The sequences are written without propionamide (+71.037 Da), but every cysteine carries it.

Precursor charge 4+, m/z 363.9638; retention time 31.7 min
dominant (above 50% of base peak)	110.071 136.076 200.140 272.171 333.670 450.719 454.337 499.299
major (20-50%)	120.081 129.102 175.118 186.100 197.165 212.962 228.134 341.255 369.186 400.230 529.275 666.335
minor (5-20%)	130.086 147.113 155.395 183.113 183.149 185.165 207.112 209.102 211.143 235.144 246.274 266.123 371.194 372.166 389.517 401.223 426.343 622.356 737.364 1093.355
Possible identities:
1. KVLIVYAHQEPR (high, 98%)
Modified residues: none
Formula: C67H109N19O17
Precursor error: +0.8 ppm
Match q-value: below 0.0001
Peak annotations: 333.67 [y5++], 272.17 [y2], 136.08 [Y immonium], 110.07 [H immonium], 450.72 [y7++], 454.34 [b4], 369.19 [y6++], 529.28 [y4], 341.26 [b3], 666.34 [y5], 175.12 [y1], 426.34 [a4], 209.10 [AH internal], 737.36 [y6], 372.17 [YAH internal], 266.12 [HQ internal], 211.14 [b2-NH3]

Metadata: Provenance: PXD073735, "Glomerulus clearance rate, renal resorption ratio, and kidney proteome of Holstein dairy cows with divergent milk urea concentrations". Source organism: Bos taurus. Experimental condition: strain: German Holstein; material: kidney cortex and medulla; medium: total mixed ration, 15% crude protein. Digestion was done with trypsin. Spectra from Q Exactive HF.